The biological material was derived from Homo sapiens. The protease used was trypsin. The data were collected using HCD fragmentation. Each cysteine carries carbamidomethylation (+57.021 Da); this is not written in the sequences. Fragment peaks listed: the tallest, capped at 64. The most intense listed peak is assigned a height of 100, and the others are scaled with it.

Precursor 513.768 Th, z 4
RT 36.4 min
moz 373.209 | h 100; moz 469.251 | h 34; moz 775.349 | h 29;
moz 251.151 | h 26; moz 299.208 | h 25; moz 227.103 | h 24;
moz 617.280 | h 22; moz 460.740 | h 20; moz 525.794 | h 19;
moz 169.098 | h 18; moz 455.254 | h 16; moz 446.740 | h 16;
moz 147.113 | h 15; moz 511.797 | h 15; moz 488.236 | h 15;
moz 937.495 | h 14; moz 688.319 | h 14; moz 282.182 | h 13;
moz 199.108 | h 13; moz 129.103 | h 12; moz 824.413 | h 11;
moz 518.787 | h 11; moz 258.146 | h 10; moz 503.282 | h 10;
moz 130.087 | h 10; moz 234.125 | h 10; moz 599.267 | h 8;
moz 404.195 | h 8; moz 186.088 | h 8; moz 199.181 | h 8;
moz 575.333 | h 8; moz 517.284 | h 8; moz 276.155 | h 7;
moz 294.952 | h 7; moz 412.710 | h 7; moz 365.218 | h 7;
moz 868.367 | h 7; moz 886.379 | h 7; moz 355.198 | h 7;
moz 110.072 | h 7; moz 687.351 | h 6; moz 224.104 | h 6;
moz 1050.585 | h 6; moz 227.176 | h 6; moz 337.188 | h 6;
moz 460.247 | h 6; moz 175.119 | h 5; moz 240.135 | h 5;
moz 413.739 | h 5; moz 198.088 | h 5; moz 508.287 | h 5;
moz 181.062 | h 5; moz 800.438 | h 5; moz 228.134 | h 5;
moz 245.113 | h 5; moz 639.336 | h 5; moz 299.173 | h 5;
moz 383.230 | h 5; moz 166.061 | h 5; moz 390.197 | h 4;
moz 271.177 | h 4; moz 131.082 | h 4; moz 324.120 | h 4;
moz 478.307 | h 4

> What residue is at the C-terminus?
K, that is, lysine.

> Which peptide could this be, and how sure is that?
* LHKEMGQLIVQSAEDPEK 0.99

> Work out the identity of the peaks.
y3 = 373.209, b8++ = 469.251, y7 = 775.349, b2 = 251.151, internal PE = 227.103, y5 = 617.280, b8-NH3++ = 460.740, b9++ = 525.794, y1 = 147.113, y4 = 488.236, b8 = 937.495, y6 = 688.319, internal PE-CO = 199.108, y1-H2O = 129.103, b7 = 824.413, y2-H2O = 258.146, y1-NH3 = 130.087, y5-H2O = 599.267, b7-NH3++ = 404.195, internal GQ = 186.088, internal LI-CO = 199.181, b10++ = 575.333, b9-NH3++ = 517.284, y2 = 276.155, b7++ = 412.710, y8-NH3 = 886.379, y3-H2O = 355.198, imm. H = 110.072, b9 = 1050.585, internal LI = 227.176, b8-H2O++ = 460.247, b4 = 508.287, internal VQ = 228.134, b5 = 639.336, internal GQL = 299.173